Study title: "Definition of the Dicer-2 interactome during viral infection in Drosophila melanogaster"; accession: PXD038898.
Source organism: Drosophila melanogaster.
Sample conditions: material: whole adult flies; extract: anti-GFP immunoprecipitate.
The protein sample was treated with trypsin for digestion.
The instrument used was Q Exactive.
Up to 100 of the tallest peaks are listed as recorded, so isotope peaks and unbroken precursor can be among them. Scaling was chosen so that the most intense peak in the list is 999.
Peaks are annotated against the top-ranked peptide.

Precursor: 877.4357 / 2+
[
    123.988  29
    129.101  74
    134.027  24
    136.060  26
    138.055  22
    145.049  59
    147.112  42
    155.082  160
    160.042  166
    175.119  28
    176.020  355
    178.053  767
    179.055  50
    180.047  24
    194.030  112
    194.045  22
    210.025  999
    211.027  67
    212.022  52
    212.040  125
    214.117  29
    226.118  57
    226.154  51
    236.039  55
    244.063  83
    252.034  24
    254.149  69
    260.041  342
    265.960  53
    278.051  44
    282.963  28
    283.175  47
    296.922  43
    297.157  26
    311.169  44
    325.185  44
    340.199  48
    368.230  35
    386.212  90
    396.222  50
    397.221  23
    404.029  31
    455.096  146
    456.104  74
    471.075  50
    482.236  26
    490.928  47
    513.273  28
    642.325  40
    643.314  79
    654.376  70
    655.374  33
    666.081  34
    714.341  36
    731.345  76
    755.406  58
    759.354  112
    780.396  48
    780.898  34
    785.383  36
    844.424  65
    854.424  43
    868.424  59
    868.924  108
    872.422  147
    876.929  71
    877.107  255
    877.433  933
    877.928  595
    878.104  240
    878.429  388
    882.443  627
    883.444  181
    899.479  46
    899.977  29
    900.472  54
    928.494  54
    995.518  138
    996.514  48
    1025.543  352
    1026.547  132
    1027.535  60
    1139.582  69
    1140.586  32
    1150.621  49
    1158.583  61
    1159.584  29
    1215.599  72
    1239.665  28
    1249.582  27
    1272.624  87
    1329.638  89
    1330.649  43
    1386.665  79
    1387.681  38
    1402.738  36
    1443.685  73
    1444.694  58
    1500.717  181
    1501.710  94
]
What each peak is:
155.082: b2
175.119: y1
214.117: internal GVG
226.154: a3
254.149: b3
283.175: a4
311.169: b4
386.212: y4
482.236: b7
643.314: y6
714.341: y7
731.345: a10
759.354: b10
785.383: y8
844.424: a11
854.424: b11-H2O
868.424: prec-H2O++
868.924: prec-NH3++
872.422: b11
877.433: prec++
877.928: prec++ isotope
878.429: prec++ 2nd isotope
882.443: y9
883.444: y9 isotope
995.518: y10
996.514: y10 isotope
1158.583: y11
1159.584: y11 isotope
1215.599: y12
1272.624: y13
1329.638: y14
1330.649: y14 isotope
1386.665: y15
1443.685: y16
1444.694: y16 isotope
1500.717: y17
1501.710: y17 isotope
Call: PGVGGGGGGYLPAAQEGGPR - 0.99
Mods: none; Molecular formula: C75H116N24O25; Theoretical neutral mass: 1752.8543 Da; Error: +1.4 ppm; Cleavages seen: 15 of 19; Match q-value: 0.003; Taxon: Drosophila melanogaster; Cleavage: one end was not made by the enzyme